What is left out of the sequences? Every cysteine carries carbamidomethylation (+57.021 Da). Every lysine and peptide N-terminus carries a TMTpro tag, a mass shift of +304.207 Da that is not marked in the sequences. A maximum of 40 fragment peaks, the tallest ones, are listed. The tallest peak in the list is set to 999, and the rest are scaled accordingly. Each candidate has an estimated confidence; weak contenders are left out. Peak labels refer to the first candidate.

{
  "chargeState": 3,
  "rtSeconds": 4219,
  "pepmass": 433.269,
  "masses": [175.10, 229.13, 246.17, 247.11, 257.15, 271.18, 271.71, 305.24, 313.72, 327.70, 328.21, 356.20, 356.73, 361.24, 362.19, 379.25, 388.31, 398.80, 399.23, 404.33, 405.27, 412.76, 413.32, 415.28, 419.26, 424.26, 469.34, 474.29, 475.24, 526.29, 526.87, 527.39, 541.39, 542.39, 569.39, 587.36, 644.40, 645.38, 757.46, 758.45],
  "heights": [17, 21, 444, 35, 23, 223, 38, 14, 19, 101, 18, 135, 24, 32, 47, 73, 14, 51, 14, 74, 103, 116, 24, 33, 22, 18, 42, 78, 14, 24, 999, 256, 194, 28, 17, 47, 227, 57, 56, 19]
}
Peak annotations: 175.10 y1, 246.17 y2, 271.18 b2(2+), 327.70 b3(2+), 356.20 b4(2+), 361.24 y3, 379.25 y7(2+), 404.33 b1, 412.76 b5(2+), 469.34 b6(2+), 474.29 y4, 475.24 y4 iso1, 526.87 b7(2+), 541.39 b2, 542.39 b2 iso1, 587.36 y5, 644.40 y6, 645.38 y6 iso1, 757.46 y7, 758.45 y7 iso1
Match: VHLGLLDAR
Estimated confidence: 99%
Other possibilities: -
Intensity explained: 79%
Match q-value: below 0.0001
Protein match: Bifunctional uridylyltransferase/uridylyl-removing enzyme (glnD, A0A291QGY9)
Position in protein: 135-143
Protein's organism: Streptomyces formicae

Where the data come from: This one is from Streptomyces formicae. Proteins were proteolysed with trypsin. Setup: Orbitrap Eclipse, CID. Fragments were measured at unit resolution, so match them within 0.5 m/z.